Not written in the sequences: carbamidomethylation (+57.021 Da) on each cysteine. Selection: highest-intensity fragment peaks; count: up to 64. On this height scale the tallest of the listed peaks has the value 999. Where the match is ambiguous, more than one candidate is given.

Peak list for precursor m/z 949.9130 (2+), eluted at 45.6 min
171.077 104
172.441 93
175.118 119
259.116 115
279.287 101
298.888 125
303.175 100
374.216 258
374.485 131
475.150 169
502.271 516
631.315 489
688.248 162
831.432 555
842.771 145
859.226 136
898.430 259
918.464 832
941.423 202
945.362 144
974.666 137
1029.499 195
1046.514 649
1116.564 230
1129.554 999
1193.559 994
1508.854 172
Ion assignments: y1 = 175.12, y2 = 303.18, y3 = 374.22, y4 = 502.27, y5 = 631.32, y7 = 831.43, y8 = 918.46, y9 = 1046.51, y10 = 1193.56, y9-NH3 = 1029.50, y10-CH4SO = 1129.55, b4-H2O = 475.15
First choice: ESEM(+15.99)NVM(+15.99)QSSLEQAQR, probability 99%
PTMs: oxidation on M4 and oxidation on M7; Error: -1.7 ppm; Explained intensity: 72%; Bond coverage: 9 of 15; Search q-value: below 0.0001; From protein: RDX (MEDL_36806, A0A8S3T3C9); Protein's organism: Mytilus edulis; Observed mass: 1897.811 Da

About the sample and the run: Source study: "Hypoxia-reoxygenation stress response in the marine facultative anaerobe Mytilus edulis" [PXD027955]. The specimen is from Mytilus edulis. The sample: material: digestive gland mitochondria; extract: phosphoprotein enrichment; treatment: normoxic control. Peptides were generated by digestion with trypsin. Note that the instrument was Q Exactive.